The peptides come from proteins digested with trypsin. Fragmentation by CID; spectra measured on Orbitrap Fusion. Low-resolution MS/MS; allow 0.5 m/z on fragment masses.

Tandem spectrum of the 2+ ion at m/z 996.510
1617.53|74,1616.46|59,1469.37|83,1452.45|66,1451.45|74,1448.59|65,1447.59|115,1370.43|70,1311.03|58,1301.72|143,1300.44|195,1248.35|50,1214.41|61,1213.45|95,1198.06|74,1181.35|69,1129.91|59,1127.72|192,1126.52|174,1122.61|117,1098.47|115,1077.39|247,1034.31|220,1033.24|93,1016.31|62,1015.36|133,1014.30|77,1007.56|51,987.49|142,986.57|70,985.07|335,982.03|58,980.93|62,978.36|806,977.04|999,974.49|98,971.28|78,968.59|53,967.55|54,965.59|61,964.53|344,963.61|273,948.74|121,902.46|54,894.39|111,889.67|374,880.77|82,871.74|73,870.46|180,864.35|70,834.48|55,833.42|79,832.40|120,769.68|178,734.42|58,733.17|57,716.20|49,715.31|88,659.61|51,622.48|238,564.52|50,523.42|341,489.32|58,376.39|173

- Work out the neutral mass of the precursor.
  From (m/z − 1.00728) × 2 we get 1991.005 Da.

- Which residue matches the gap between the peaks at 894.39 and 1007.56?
  Gap: 113.17 | Match: leucine or isoleucine (L/I) | Residue mass: 113.08

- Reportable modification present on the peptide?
  Yes. What should be reported: a TMT 6/10/11-plex tag on K16.

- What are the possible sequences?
  TLGEGSFSDLDTFVFK[TMT6plex]
Probability correct: 99%
Next best: none

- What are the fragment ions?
  y1 (376.39), y2 (523.42), y3 (622.48), y4 (769.68), y5 (870.46), y14^2+ (889.67), b9 (894.39), y6-18 (967.55), precursor-18^2+ (987.49), b10 (1007.56), y7 (1098.47), b11 (1122.61), y8 (1213.45), y8 M+1 (1214.41), y9 (1300.44), b13 (1370.43), y10 (1447.59), y10 M+1 (1448.59)

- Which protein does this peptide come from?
  Interleukin-1 receptor type 1 (Il1r1, P13504), residues 397 to 412.

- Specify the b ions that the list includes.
  b9, b10, b11 and b13.